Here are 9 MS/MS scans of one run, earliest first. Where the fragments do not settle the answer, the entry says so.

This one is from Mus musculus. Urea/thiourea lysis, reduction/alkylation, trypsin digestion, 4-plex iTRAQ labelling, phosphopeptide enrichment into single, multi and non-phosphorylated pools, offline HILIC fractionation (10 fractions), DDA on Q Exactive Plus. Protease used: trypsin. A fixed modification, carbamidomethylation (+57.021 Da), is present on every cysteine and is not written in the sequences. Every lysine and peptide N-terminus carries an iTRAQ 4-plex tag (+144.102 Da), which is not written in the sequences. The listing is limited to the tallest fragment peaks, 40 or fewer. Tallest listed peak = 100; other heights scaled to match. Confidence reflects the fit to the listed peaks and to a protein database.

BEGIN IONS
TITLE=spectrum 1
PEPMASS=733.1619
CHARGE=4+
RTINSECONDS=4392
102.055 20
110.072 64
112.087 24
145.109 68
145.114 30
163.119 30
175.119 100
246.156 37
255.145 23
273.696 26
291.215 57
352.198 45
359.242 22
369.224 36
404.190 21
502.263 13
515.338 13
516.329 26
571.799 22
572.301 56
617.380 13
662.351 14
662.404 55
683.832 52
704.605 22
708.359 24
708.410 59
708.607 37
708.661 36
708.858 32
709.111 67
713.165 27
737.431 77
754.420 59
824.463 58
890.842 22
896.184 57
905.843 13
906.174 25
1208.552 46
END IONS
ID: TIIKERPQS(ph)PGKQESPGITPPR via the M+1 peak
Confidence: fairly high
What each peak is: y1 = 175.12 | y3 = 369.22 | y7 = 737.43 | y8 = 824.46 | y13++ = 754.42 | b1 = 246.16 | b2 = 359.24 | b6++ = 515.34 | y2-NH3 = 255.15 | y3-NH3 = 352.20 | b9-H3PO4++ = 662.40 | precursor-H3PO4++++ = 708.41 | immonium E = 102.06 | immonium R-NH3 = 112.09 | whole tag = 145.11 | precursor-H3PO4++++ M+1 = 708.66

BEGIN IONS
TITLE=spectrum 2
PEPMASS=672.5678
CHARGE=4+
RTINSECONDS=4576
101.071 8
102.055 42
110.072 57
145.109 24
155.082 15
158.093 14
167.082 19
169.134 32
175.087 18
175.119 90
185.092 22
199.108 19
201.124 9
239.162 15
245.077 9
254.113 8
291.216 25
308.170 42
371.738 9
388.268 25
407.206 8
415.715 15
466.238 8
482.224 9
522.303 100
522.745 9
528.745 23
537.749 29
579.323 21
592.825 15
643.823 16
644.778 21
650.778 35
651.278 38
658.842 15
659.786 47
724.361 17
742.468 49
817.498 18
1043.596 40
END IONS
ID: GRTSS(ph)TNEDEDLNPEQKIER via the M+1 peak
Confidence: low
Other contenders: GRTS(ph)STNEDEDLNPEQKIER via the M+1 peak (very low); GRT(ph)SSTNEDEDLNPEQKIER via the M+1 peak (very low)
The doubt is over which residue is modified.
What each peak is under the best match: y1 = 175.12 | y5 = 817.50 | y7 = 1043.60 | y7++ = 522.30 | y8++ = 579.32 | y1-NH3 = 158.09 | b5-H3PO4++ = 308.17 | b7-H3PO4++ = 415.72 | b9-H3PO4++ = 537.75 | b11-H3PO4++ = 659.79 | ED internal = 245.08 | immonium Q = 101.07 | immonium E = 102.06 | whole tag = 145.11

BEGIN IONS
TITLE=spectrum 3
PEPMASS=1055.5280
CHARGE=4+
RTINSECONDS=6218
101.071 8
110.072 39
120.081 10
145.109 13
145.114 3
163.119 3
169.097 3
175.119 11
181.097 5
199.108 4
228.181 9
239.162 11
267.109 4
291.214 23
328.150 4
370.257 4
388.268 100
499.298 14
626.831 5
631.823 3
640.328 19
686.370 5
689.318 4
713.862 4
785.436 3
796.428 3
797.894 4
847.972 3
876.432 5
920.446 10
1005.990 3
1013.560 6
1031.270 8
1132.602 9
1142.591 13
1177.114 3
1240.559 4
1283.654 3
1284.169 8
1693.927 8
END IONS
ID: QRTSS(ph)VVEEHFQGSASPTEAATPAAGDRSPALEIQPK via the M+1 peak
Confidence: low
Other contenders: QRTS(ph)SVVEEHFQGSASPTEAATPAAGDRSPALEIQPK via the M+1 peak (very low); QRT(ph)SSVVEEHFQGSASPTEAATPAAGDRSPALEIQPK via the M+1 peak (very low)
The doubt is over which residue is modified.
What each peak is under the best match: y1 = 291.21 | y2 = 388.27 | y15 = 1693.93 | y21++ = 1132.60 | y25++ = 1283.65 | b9 = 1240.56 | b10++ = 689.32 | y2-H2O = 370.26 | y3-NH3 = 499.30 | b5-H3PO4 = 686.37 | b6-H3PO4 = 785.44 | b8-H3PO4 = 1013.56 | b9-H3PO4 = 1142.59 | b10-H3PO4++ = 640.33 | b11-H3PO4++ = 713.86 | PA internal = 169.10 | PT-H2O internal = 181.10 | PT internal = 199.11 | EH internal = 267.11 | PTE internal = 328.15 | immonium Q = 101.07 | immonium H = 110.07 | immonium F = 120.08 | whole tag = 145.11

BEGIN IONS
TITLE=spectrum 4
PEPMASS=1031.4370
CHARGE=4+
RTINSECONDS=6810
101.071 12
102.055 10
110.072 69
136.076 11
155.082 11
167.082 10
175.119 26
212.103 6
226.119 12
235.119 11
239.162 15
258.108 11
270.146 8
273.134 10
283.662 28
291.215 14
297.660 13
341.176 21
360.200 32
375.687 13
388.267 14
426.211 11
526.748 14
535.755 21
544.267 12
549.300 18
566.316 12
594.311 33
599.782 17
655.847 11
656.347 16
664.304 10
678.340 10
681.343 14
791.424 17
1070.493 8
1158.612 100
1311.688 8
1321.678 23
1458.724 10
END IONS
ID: SQPHSSTSNQETSDS(ph)EM(ox)EMEAEHYPNGVLESVSTR via the M+2 peak
Confidence: very low
Other contenders: SQPHSSTSNQETS(ph)DSEM(ox)EMEAEHYPNGVLESVSTR via the M+2 peak (very low); SQPHSSTSNQET(ph)SDSEMEM(ox)EAEHYPNGVLESVSTR via the M+2 peak (very low); SQPHSSTSNQET(ph)SDSEM(ox)EMEAEHYPNGVLESVSTR via the M+2 peak (very low)
The doubt is over which residue is modified.
What each peak is under the best match: y1 = 175.12 | y5 = 549.30 | y6 = 678.34 | y7 = 791.42 | y11 = 1158.61 | y12 = 1321.68 | y13 = 1458.72 | b2 = 360.20 | b4 = 594.31 | b4++ = 297.66 | b5 = 681.34 | b5++ = 341.18 | b9 = 1070.49 | b9++ = 535.76 | b10++ = 599.78 | b11++ = 664.30 | b6-H2O++ = 375.69 | b7-H2O++ = 426.21 | b9-H2O++ = 526.75 | a4 = 566.32 | PN internal = 212.10 | QP internal = 226.12 | PH internal = 235.12 | QE internal = 258.11 | immonium Q = 101.07 | immonium E = 102.06 | immonium H = 110.07 | immonium Y = 136.08

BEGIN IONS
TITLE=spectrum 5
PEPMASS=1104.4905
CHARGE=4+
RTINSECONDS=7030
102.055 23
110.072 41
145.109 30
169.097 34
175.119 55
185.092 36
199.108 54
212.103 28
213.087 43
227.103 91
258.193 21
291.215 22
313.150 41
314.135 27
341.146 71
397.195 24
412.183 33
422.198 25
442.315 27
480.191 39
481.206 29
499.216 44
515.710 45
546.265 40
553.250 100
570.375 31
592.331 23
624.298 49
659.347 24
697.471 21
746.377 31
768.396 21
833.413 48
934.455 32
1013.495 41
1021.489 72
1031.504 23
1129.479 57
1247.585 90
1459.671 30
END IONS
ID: HDSS(ph)PPNAVPNTADEGIADTLPENASEPDPESTSSLNQER via the M+2 peak
Confidence: medium
Other contenders: HDS(ph)SPPNAVPNTADEGIADTLPENASEPDPESTSSLNQER via the M+2 peak (very low)
The doubt is over which residue is modified.
What each peak is under the best match: y1 = 175.12 | y4 = 546.27 | y5 = 659.35 | y6 = 746.38 | y7 = 833.41 | y8 = 934.46 | y9 = 1021.49 | y11 = 1247.59 | y11++ = 624.30 | y13 = 1459.67 | b2 = 397.20 | b7++ = 480.19 | b8++ = 515.71 | b9 = 1129.48 | b4-H3PO4 = 553.25 | b9-H3PO4 = 1031.50 | PD-CO internal = 185.09 | PE-CO internal = 199.11 | PN internal = 212.10 | PD internal = 213.09 | PE internal = 227.10 | PNT internal = 313.15 | SEP internal = 314.14 | PEN internal = 341.15 | PENA internal = 412.18 | PNTAD internal = 499.22 | immonium E = 102.06 | immonium H = 110.07 | whole tag = 145.11

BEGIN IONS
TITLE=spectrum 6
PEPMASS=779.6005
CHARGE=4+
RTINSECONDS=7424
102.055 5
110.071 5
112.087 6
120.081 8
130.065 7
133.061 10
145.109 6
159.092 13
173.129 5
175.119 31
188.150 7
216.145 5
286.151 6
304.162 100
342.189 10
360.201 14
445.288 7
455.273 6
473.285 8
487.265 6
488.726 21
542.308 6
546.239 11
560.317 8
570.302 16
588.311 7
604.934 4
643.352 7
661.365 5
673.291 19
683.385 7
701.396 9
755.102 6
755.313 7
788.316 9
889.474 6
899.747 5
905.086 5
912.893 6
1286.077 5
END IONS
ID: AGSISTLDS(ph)LDFARYSDDGNRETDER via the M+1 peak
Confidence: low
Other contenders: AGSISTLDSLDFARYS(ph)DDGNRETDER via the M+1 peak (very low); AGSISTLDSLDFARY(ph)SDDGNRETDER via the M+1 peak (very low)
The doubt is over which residue is modified.
What each peak is under the best match: y1 = 175.12 | y2 = 304.16 | y8++ = 488.73 | y9++ = 546.24 | b1 = 216.15 | b3 = 360.20 | b4 = 473.29 | b5 = 560.32 | b6 = 661.37 | b8 = 889.47 | y2-H2O = 286.15 | b3-H2O = 342.19 | b4-H2O = 455.27 | b5-H2O = 542.31 | b6-H2O = 643.35 | a1 = 188.15 | a4 = 445.29 | immonium E = 102.06 | immonium R-NH3 = 112.09 | immonium F = 120.08 | whole tag = 145.11

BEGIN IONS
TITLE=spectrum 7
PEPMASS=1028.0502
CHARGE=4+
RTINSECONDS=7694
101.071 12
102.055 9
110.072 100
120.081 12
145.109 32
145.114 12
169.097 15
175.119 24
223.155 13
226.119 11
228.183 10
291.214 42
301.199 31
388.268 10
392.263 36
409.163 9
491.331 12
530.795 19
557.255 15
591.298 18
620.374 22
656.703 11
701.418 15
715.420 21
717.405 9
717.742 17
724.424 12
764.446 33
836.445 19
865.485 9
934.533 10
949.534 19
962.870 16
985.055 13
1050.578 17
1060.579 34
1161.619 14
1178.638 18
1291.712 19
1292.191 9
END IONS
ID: FGGGQAKGS(ph)PKPAAVEAVTAAGSQHIQTLTDEVTK via the M+1 peak
Confidence: medium
Other contenders: FGGGQAKGSPKPAAVEAVTAAGS(ph)QHIQTLTDEVTK via the M+1 peak (very low); FGGGQAKGSPKPAAVEAVT(ph)AAGSQHIQTLTDEVTK via the M+1 peak (very low)
The doubt is over which residue is modified.
What each peak is under the best match: y1 = 291.21 | y2 = 392.26 | y3 = 491.33 | y4 = 620.37 | y6 = 836.45 | y7 = 949.53 | y8 = 1050.58 | y9 = 1178.64 | y10 = 1291.71 | b5 = 591.30 | b7 = 934.53 | y9-NH3 = 1161.62 | b9-H3PO4 = 1060.58 | b9-H3PO4++ = 530.80 | b11-H3PO4++ = 715.42 | PA internal = 169.10 | immonium Q = 101.07 | immonium E = 102.06 | immonium H = 110.07 | immonium F = 120.08 | whole tag = 145.11

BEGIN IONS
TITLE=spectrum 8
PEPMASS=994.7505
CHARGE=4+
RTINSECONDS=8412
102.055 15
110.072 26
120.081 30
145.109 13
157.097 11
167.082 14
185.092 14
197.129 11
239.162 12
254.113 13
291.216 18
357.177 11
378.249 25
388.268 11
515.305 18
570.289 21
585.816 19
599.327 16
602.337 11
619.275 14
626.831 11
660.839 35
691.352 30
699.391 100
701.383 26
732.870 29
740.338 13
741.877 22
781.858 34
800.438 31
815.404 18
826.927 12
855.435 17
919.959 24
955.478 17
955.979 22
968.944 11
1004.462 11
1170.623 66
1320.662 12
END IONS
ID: ANQSRPNS(ph)SALETLGGEALTNGGLELPSSVTPSHSK via the M+1 peak
Confidence: low
Other contenders: ANQSRPNSS(ph)ALETLGGEALTNGGLELPSSVTPSHSK via the M+1 peak (very low); ANQSRPNS(ph)SALETLGGEALTN(deam)GGLELPSSVTPSHSK (very low)
What each peak is under the best match: y1 = 291.22 | y2 = 378.25 | y3 = 515.31 | y4 = 602.34 | y5 = 699.39 | y6 = 800.44 | y10 = 1170.62 | y10++ = 585.82 | b5 = 701.38 | b10++ = 619.28 | b12++ = 740.34 | b17++ = 968.94 | b18++ = 1004.46 | b10-H3PO4++ = 570.29 | b11-H3PO4++ = 626.83 | b12-H3PO4++ = 691.35 | b13-H3PO4++ = 741.88 | b13-H2O++ = 781.86 | b15-H3PO4++ = 826.93 | b16-H3PO4++ = 855.44 | b17-H3PO4++ = 919.96 | b18-H3PO4++ = 955.48 | PS-CO internal = 157.10 | PS-H2O internal = 167.08 | PS internal = 185.09 | LGGE internal = 357.18 | immonium E = 102.06 | immonium H = 110.07 | whole tag = 145.11 | b18-H3PO4++ M+1 = 955.98

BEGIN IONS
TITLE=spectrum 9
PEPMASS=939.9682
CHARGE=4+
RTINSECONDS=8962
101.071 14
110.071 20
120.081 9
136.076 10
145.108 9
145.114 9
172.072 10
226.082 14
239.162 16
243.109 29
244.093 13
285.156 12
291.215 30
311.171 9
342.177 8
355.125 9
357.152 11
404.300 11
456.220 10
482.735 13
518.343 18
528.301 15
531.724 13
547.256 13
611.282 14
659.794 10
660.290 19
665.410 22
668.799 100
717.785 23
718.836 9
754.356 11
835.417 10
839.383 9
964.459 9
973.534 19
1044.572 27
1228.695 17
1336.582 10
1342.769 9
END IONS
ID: S(ph)RASGSYEEQDVANGINQNVALAIAGNHFNLK via the M+1 peak
Confidence: fairly high
What each peak is: y1 = 291.22 | y2 = 404.30 | y3 = 518.34 | y4 = 665.41 | y7 = 973.53 | y8 = 1044.57 | y10 = 1228.70 | b8++ = 531.72 | b11++ = 717.79 | b4-H3PO4 = 528.30 | b7-H3PO4 = 835.42 | b8-H3PO4 = 964.46 | b8-H3PO4++ = 482.74 | b9-H3PO4++ = 547.26 | b10-H3PO4++ = 611.28 | b11-H3PO4 = 1336.58 | b11-H3PO4++ = 668.80 | b15-H3PO4++ = 839.38 | NG internal = 172.07 | NQ internal = 243.11 | QD internal = 244.09 | VAN internal = 285.16 | QNV internal = 342.18 | NQN internal = 357.15 | NQNV internal = 456.22 | immonium Q = 101.07 | immonium H = 110.07 | immonium F = 120.08 | immonium Y = 136.08 | whole tag = 145.11